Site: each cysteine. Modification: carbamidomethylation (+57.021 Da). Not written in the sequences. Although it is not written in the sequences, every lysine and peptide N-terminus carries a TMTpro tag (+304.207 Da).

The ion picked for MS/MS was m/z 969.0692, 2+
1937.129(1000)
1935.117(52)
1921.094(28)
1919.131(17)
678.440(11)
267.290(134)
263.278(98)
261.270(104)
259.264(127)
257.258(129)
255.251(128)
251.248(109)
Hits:
#1 LANEQIQSAGGLK, probability 0.60
Explained peaks: 678.44 y4, 1937.13 parent

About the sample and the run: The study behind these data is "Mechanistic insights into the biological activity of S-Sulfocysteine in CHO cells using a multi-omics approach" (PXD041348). Sample species: Cricetulus griseus. Sample details: run type: fraction series; strain: CHO-K1 GS; material: cells; extract: tryptic peptides, high pH reversed-phase fraction; fraction: fraction 3. Protein cleavage by trypsin. Data acquired on timsTOF Pro.